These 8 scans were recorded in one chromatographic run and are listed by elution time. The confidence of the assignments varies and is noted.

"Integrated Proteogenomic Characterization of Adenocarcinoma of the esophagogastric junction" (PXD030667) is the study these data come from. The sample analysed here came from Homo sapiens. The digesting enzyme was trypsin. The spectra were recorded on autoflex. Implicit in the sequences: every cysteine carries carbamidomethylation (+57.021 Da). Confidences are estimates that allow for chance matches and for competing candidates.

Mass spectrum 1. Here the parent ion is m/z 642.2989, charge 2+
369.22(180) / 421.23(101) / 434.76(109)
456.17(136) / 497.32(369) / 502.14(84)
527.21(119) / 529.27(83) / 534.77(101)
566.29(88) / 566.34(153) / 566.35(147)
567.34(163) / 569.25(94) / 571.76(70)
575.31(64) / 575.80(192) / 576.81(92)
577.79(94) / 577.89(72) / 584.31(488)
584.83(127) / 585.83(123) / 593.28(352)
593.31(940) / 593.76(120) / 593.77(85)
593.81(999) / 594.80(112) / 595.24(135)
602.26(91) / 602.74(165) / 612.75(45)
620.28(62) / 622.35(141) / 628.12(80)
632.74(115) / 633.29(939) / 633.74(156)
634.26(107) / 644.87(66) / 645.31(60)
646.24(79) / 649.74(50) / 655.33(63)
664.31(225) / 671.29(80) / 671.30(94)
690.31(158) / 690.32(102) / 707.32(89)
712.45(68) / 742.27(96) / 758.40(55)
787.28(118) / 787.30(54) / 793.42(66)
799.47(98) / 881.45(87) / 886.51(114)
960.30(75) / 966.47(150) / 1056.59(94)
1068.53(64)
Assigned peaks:
434.76 → y8-H3PO4(2+)
497.32 → y4
566.34 → y5-H3PO4
569.25 → b10(2+)
577.79 → y10(2+)
593.31 → precursor-H3PO4(2+)
593.81 → precursor-H3PO4(2+) iso1
620.28 → b6
633.29 → precursor-H2O(2+)
664.31 → y5
787.28 → b7
966.47 → y8
Call: ESTSSKS[Phospho]PPRK
Match probability: 95%
Precursor error: -6.7 ppm
Share of listed intensity explained: 42%
Backbone bonds with an ion: 5 of 10
Taxon: Homo sapiens

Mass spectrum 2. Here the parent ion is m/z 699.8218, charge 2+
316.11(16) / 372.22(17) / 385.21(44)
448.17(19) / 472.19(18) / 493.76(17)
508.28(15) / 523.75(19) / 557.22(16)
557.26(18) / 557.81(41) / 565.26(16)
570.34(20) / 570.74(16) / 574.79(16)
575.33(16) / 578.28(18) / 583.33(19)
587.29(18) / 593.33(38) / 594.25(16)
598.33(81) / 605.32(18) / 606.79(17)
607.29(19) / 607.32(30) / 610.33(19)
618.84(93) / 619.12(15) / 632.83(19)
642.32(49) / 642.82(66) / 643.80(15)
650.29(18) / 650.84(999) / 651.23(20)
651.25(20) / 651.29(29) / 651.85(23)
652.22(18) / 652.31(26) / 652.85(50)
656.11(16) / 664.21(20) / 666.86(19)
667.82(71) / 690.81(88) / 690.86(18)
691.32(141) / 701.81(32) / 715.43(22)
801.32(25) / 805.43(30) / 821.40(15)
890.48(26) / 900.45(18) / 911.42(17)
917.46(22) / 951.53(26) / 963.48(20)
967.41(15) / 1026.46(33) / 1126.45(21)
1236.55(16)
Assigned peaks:
372.22 → y3-H2O
385.21 → b4
557.26 → y9(2+)
557.81 → y10-H3PO4(2+)
570.34 → a6
574.79 → y10-CH4SO(2+)
593.33 → y11-H3PO4(2+)
598.33 → b6
606.79 → y10(2+)
607.29 → y10(2+) iso1
650.84 → precursor-H3PO4(2+)
667.82 → precursor-CH4SO(2+)
690.81 → precursor-H2O(2+)
691.32 → precursor-NH3(2+)
801.32 → y6
911.42 → b9-H3PO4
1026.46 → b10-H3PO4
Call: DAVVGRPS[Phospho]M[Oxidation]DKK
Match probability: 99%
Precursor error: -6.0 ppm
Share of listed intensity explained: 60%
Backbone bonds with an ion: 4 of 11
Taxon: Homo sapiens

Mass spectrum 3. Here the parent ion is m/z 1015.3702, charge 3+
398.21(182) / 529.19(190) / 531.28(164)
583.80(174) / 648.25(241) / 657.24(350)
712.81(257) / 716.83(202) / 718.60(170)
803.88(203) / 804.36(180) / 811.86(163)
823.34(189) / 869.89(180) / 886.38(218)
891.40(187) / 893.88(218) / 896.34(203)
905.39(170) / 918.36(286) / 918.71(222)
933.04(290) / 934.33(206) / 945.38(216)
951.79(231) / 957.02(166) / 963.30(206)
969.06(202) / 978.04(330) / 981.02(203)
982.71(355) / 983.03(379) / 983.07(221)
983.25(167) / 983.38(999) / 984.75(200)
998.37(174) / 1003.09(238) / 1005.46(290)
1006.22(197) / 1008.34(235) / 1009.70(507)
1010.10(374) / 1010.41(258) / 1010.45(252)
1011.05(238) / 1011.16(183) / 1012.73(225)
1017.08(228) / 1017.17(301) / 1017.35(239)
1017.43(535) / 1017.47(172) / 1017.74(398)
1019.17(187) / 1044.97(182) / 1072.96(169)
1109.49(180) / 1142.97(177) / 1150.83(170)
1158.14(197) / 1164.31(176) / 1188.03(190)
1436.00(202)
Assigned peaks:
823.34 → b14-H3PO4(2+)
982.71 → precursor-H3PO4(3+)
1005.46 → y7
1009.70 → precursor-NH3(3+)
Call: NEETS[Phospho]EESQEDEKQDT[Phospho]WEQQQMR
Match probability: 20%
Alternatives: NEET[Phospho]SEESQEDEKQDT[Phospho]WEQQQMR 10%; NEETS[Phospho]EES[Phospho]QEDEKQDTWEQQQMR 10%; NEETSEES[Phospho]QEDEKQDT[Phospho]WEQQQMR 5%
The peaks do not settle the modification site.

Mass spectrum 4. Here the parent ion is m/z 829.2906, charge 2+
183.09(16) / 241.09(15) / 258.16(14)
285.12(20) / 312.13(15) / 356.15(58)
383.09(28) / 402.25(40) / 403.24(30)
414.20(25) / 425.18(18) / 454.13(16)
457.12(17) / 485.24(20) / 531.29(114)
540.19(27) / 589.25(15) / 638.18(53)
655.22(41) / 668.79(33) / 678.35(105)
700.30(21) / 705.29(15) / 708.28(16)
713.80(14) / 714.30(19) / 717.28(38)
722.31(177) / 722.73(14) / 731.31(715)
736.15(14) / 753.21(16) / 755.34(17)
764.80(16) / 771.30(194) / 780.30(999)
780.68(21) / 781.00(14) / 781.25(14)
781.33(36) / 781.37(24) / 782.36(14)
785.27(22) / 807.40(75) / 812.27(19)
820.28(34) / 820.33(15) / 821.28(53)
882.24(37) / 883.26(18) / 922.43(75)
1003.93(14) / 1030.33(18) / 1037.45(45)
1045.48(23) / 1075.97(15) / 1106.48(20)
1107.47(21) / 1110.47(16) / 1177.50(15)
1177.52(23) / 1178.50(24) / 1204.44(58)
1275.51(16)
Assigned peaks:
285.12 → b4-H3PO4
356.15 → b5-H3PO4
383.09 → b4
402.25 → y3
454.13 → b5
531.29 → y4
589.25 → y10-H3PO4(2+)
638.18 → b7-H3PO4
678.35 → y5
708.28 → y12-H2O(2+)
717.28 → y12(2+)
736.15 → b7
753.21 → b8-H3PO4
780.30 → precursor-H3PO4(2+)
807.40 → y6
820.28 → precursor-H2O(2+)
882.24 → b9-H3PO4
922.43 → y7
1037.45 → y8
1106.48 → y9-H3PO4
1177.52 → y10-H3PO4
1204.44 → y9
1275.51 → y10
Call: GS[Phospho]GTAS[Phospho]DDEFENLR
Match probability: 60%
Alternatives: GSGT[Phospho]AS[Phospho]DDEFENLR 40%
The peaks do not settle the modification site.
Taxon: Homo sapiens

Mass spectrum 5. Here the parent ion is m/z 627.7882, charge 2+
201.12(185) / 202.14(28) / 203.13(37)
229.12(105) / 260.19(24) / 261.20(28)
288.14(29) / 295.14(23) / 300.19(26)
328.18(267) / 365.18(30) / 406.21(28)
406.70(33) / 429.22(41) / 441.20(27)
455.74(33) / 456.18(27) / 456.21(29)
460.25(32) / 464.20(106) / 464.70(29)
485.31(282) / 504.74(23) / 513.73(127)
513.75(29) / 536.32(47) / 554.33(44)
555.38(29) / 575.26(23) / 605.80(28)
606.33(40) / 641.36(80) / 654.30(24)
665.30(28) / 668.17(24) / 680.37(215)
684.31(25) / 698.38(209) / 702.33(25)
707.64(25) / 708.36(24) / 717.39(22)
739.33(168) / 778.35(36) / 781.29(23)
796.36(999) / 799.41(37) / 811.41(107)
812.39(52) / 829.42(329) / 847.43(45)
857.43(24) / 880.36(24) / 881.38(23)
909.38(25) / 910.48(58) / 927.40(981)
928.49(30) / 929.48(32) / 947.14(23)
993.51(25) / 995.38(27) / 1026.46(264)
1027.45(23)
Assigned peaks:
201.12 → a2
229.12 → b2
260.19 → y2
288.14 → int VMG
300.19 → a3
328.18 → b3
464.20 → y8(2+)
485.31 → y4
513.73 → y9(2+)
554.33 → y5-H3PO4
641.36 → y6-H3PO4
698.38 → y7-H3PO4
739.33 → y6
778.35 → y7-H2O
796.36 → y7
829.42 → y8-H3PO4
909.38 → y8-H2O
927.40 → y8
928.49 → y9-H3PO4
995.38 → b9
1026.46 → y9
Call: DLVMGSS[Phospho]PQLK
Match probability: 95%
Precursor error: -8.6 ppm
Share of listed intensity explained: 74%
Backbone bonds with an ion: 6 of 10
Taxon: Homo sapiens

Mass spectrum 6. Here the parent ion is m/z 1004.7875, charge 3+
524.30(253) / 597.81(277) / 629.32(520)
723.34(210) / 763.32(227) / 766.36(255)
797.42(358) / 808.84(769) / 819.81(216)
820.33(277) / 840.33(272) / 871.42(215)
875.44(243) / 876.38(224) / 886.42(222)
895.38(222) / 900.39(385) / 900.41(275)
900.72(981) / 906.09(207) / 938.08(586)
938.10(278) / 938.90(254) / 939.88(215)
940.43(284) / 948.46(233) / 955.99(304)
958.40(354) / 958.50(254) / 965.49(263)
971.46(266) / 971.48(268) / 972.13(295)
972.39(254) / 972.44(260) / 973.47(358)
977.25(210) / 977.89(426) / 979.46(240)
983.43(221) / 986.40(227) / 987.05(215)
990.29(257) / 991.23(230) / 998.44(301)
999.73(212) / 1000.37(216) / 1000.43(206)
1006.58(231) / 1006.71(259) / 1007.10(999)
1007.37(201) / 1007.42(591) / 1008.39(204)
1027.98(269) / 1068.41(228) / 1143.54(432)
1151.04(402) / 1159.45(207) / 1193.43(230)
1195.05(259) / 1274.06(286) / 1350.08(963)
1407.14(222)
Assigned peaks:
629.32 → y6
766.36 → y14(2+)
797.42 → y8-H3PO4
895.38 → y8
958.40 → b8
972.13 → precursor-H3PO4(3+)
979.46 → y19(2+)
1027.98 → y20(2+)
1143.54 → b22-H3PO4(2+)
Call: HISESCPFPSPGGQLAEVHSVS[Phospho]PEQGAK
Match probability: 50%
Alternatives: HISESCPFPSPGGQLAEVHS[Phospho]VSPEQGAK 5%
The peaks do not settle the modification site.

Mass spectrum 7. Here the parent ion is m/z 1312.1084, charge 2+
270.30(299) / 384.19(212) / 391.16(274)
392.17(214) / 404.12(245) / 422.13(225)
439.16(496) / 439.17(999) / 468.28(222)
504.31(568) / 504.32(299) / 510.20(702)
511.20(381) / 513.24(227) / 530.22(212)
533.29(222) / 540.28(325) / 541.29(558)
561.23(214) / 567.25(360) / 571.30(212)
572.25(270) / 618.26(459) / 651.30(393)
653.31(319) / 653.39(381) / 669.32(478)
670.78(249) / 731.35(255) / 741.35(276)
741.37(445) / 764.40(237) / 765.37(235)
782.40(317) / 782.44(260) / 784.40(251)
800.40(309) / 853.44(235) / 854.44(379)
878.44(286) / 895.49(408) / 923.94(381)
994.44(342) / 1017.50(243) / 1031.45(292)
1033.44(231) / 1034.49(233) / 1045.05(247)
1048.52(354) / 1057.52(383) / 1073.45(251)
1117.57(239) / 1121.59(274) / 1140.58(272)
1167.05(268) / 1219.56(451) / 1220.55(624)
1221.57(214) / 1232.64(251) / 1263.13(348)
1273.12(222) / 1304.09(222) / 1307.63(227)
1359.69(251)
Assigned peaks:
439.17 → b3
504.32 → y4
510.20 → b4
540.28 → int PNTQV
653.31 → y5-H2O
669.32 → int PNTQVE
994.44 → y8
1048.52 → y18-H2O(2+)
1057.52 → y18(2+)
1121.59 → y10-H3PO4
1219.56 → y10
1220.55 → y10 iso1
1263.13 → precursor-H3PO4(2+)
Call: M[Oxidation]QYAPNTQVEILPQGHES[Phospho]PIFK
Match probability: 60%

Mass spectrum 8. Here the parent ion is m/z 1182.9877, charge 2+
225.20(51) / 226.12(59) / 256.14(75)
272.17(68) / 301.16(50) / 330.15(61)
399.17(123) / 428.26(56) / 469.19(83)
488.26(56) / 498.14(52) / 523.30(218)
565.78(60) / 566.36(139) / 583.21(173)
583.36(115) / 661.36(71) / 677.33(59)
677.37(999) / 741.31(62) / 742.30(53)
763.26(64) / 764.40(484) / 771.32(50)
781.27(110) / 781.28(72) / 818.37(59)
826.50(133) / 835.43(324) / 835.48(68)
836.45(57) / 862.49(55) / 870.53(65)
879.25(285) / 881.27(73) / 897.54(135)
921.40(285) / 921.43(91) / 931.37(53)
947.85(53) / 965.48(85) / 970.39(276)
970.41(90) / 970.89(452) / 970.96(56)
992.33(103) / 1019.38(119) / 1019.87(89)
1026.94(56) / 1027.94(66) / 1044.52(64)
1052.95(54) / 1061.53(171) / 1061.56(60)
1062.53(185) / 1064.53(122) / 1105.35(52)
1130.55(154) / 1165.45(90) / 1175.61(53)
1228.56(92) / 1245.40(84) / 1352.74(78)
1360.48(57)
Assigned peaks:
272.17 → y2
523.30 → y5
565.78 → y12-H3PO4(2+)
677.37 → y7
764.40 → y8
771.32 → y15-H3PO4(2+)
835.43 → y9
970.39 → y18-H3PO4(2+)
970.89 → y18-H3PO4(2+) iso1
1019.38 → y18(2+)
1026.94 → y19-H3PO4(2+)
1061.53 → y11
1062.53 → y11 iso1
1130.55 → y12-H3PO4
Call: TLLPWDS[Phospho]DES[Phospho]PEASPGPPGPR
Match probability: 99%
Precursor error: -4.4 ppm
Share of listed intensity explained: 46%
Backbone bonds with an ion: 7 of 20
Taxon: Homo sapiens